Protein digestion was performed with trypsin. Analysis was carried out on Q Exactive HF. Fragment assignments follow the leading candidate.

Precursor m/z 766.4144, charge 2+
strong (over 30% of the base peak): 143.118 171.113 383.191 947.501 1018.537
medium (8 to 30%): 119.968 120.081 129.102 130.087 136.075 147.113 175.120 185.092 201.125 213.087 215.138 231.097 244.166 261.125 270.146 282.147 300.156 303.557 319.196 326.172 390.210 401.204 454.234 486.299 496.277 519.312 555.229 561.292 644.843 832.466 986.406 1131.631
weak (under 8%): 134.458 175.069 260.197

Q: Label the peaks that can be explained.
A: 147.11 -> y_1 +K; 319.20 -> y_3 +AT; 519.31 -> y_5 +SL; 832.47 -> y_8 +DVV; 947.50 -> y_9 +N[Deamidated]; 1018.54 -> y_10 +A; 1131.63 -> y_11 +I; 171.11 -> b_2 +GL; 300.16 -> b_3 +E; 401.20 -> b_4 +T; 129.10 -> y_1-H2O; 130.09 -> y_1-NH3; 282.15 -> b_3-H2O; 383.19 -> b_4-H2O; 496.28 -> b_5-H2O; 143.12 -> a_2; 201.13 -> internal SL; 213.09 -> internal ET-H2O; 215.14 -> internal TI; 231.10 -> internal ET

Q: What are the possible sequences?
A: GLETIAN[Deamidated]DVVSLATK - 98%

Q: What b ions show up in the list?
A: b2, b3 and b4.

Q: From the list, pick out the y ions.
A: y1, y3, y5, y8, y9, y10 and y11.